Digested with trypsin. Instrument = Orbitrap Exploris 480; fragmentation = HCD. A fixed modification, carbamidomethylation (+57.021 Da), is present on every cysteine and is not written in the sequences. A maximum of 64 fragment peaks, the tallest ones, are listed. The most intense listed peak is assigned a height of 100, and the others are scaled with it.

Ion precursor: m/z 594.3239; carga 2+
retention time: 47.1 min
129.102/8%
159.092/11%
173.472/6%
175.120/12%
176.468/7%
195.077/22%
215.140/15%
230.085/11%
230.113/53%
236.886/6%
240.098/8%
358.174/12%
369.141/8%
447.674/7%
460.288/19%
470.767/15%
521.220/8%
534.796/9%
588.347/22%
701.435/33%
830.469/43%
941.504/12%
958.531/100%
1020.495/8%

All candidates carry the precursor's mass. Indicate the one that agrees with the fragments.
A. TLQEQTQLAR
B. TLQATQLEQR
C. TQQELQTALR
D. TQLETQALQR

TQQELQTALR, labeled C. The b and y ions that match come to 3 for A, 2 for B, 8 for C and 3 for D.

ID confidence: 99%
Matched peaks: 175.120 (y1), 460.288 (y4), 588.347 (y5), 701.435 (y6), 830.469 (y7), 958.531 (y8), 230.113 (b2), 358.174 (b3), 941.504 (y8-NH3), 470.767 (y8-H2O(2+)), 534.796 (y9-H2O(2+))